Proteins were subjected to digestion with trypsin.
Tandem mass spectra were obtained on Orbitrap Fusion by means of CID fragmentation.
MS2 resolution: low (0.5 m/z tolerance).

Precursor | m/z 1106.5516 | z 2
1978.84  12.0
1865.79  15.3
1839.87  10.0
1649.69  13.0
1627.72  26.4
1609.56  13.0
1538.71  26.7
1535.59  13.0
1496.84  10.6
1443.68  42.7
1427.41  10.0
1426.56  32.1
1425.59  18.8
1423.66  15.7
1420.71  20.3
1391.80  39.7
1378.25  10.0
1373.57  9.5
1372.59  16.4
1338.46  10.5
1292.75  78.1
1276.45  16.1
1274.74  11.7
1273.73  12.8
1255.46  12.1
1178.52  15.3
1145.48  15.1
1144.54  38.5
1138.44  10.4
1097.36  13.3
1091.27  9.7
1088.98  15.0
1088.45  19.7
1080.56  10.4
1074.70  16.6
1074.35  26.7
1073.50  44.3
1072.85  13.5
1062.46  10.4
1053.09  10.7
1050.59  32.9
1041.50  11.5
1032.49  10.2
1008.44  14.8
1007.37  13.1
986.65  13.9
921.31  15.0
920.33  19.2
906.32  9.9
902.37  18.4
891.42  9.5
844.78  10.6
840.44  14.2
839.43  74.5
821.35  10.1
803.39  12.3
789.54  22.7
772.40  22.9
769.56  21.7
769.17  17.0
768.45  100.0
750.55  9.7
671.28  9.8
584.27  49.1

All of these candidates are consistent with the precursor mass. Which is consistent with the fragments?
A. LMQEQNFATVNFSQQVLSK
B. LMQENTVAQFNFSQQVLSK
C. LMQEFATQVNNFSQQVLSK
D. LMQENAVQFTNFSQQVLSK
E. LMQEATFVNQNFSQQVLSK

Best fit: E
For the b and y ions, the match counts are 9 for A, 8 for B, 10 for C, 9 for D and 14 for E.

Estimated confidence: confident
Identified fragments:
y7 789.54
y9 1050.59
y10 1178.52
y11 1292.75
y12 1391.80
y13 1538.71
y16 1839.87
b7 821.35
b11 1276.45
b12 1423.66
b16 1865.79
b17 1978.84
y7-17 772.40
y9-18 1032.49
b7-18 803.39
b8-18 902.37
b10-18 1144.54
b10-18+i 1145.48